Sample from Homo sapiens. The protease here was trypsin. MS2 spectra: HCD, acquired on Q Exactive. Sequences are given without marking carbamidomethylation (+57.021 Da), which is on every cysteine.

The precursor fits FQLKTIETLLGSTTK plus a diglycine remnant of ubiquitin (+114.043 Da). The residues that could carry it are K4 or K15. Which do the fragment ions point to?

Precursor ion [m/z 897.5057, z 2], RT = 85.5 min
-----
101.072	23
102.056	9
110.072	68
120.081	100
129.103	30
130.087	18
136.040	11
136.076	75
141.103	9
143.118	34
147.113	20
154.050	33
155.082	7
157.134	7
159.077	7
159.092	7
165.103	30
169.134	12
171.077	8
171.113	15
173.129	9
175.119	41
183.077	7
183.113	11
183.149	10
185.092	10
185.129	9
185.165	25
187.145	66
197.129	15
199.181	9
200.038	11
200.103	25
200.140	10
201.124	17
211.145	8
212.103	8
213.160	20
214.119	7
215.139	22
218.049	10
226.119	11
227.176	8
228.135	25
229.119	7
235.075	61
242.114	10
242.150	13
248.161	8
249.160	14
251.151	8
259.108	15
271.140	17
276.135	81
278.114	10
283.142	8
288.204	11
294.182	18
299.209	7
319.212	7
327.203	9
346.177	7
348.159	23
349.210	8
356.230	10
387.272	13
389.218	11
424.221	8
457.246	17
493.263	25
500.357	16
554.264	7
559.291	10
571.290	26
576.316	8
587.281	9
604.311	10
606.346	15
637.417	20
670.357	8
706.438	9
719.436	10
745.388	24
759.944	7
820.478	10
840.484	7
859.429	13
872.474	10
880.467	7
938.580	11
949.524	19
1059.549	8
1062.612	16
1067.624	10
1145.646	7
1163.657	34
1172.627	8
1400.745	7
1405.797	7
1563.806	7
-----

Assigned site K4: FQLK(+114.04)TIETLLGSTTK. What is seen for y(1) at 147.113, y(5) at 493.263 and y(11) at 1163.657 fits K4 and does not fit K15.

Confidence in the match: 99%
Ions assigned: 101.072 immonium Q | 102.056 immonium E | 120.081 immonium F | 129.103 y(1)-H2O | 130.087 y(1)-NH3 | 147.113 y(1) | 248.161 y(2) | 259.108 b(2)-NH3 | 276.135 b(2) | 349.210 y(3) | 389.218 b(3) | 493.263 y(5) | 606.346 y(6) | 719.436 y(7) | 759.944 y(13)²⁺ | 820.478 y(8) | 949.524 y(9) | 1062.612 y(10) | 1145.646 y(11)-H2O | 1163.657 y(11) | 1405.797 y(12)
Likely interfering peptide: SM(+15.99)IASTAITVHYLDLSLNPSGEVTR [z=3] - 175.119 y(1) | 235.075 b(2) | 348.159 b(3) | 745.388 y(7) | 859.429 y(8) | 1059.549 y(10) | 1172.627 y(11) | 1400.745 y(13) | 1563.806 y(14)